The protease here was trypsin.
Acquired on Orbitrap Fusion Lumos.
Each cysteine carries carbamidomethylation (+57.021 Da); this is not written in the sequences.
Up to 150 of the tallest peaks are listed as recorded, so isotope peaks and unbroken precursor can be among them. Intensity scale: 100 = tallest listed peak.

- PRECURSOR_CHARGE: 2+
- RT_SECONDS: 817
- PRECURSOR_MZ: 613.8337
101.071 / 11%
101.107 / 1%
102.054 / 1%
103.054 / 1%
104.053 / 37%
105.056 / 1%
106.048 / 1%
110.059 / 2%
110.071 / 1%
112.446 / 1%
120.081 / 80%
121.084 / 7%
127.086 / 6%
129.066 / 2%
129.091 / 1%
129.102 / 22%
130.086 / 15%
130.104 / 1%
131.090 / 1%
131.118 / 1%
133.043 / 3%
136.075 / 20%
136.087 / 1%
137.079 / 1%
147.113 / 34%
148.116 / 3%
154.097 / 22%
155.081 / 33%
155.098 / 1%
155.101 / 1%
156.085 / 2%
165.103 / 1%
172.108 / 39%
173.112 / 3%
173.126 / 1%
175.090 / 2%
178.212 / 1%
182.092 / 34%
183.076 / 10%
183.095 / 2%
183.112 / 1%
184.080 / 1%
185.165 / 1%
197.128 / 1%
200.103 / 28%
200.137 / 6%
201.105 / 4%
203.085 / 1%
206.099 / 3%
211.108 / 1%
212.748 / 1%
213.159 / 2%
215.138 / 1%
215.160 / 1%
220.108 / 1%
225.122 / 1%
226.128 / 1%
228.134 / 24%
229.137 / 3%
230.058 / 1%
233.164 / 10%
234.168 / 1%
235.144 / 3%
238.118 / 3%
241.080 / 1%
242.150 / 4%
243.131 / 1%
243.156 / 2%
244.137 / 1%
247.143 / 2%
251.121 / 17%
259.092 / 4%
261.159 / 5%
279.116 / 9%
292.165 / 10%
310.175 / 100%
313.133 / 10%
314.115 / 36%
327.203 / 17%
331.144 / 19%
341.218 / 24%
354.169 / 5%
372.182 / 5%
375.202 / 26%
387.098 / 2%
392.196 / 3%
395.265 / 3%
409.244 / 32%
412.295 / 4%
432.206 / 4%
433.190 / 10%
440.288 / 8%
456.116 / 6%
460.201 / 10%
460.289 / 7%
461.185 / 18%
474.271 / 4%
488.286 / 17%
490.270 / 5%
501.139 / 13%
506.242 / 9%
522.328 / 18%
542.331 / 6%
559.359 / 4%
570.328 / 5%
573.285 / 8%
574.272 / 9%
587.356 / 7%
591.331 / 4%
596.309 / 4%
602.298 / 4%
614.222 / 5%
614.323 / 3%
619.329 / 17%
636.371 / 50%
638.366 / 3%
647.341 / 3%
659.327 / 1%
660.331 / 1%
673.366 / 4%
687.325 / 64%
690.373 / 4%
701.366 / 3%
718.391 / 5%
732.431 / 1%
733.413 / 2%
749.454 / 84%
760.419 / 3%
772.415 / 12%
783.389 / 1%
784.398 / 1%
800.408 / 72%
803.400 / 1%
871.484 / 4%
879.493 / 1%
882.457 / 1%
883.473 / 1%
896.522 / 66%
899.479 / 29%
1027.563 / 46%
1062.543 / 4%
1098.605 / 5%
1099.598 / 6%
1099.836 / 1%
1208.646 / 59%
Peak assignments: 101.071 [a1], 101.107 [immonium K], 104.053 [immonium M], 105.056 [immonium M M+1], 120.081 [immonium F], 121.084 [immonium F M+1], 129.102 [y1-18], 130.086 [y1-17], 130.104 [y1-18 M+1], 131.090 [y1-17 M+1], 136.075 [immonium Y], 137.079 [immonium Y M+1], 147.113 [y1], 148.116 [y1 M+1], 172.108 [a2], 173.112 [a2 M+1], 175.090 [int(AM-28)], 182.092 [b2-18], 183.076 [b2-17], 183.095 [b2-18 M+1], 184.080 [b2-17 M+1], 185.165 [int(LV-28)], 200.103 [b2], 201.105 [b2 M+1], 203.085 [int(AM)], 213.159 [int(LV)], 228.134 [int(LN)], 229.137 [int(LN) M+1], 233.164 [int(FL-28)], 234.168 [int(FL-28) M+1], 251.121 [int(MF-28)], 261.159 [int(FL)], 279.116 [int(MF)], 292.165 [y2-18], 310.175 [y2], 313.133 [b3-18], 314.115 [b3-17], 327.203 [int(NLV)], 331.144 [b3], 341.218 [int(LNL)], 375.202 [int(FLN)], 409.244 [y3], 440.288 [int(LNLV)], 460.201 [b4-18], 461.185 [b4-17], 488.286 [int(FLNL)], 506.242 [int(MFLN)], 522.328 [y4], 573.285 [b5-18], 574.272 [b5-17], 636.371 [y5], 687.325 [b6-18], 732.431 [y6-17], 749.454 [y6], 800.408 [b7-18], 879.493 [y7-17], 896.522 [y7], 899.479 [b8-18], 1027.563 [y8], 1062.543 [b9-18], 1098.605 [y9]
Best candidate: QAMFLNLVYK (prob. 99%)
Modified residues: none | Formula: C58H91N13O14S | Theoretical neutral mass: 1225.6529 Da | Precursor error: -0.1 ppm | Matched intensity: 77% | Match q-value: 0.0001 | Measured neutral mass: 1225.653 Da | Order taken from the database: none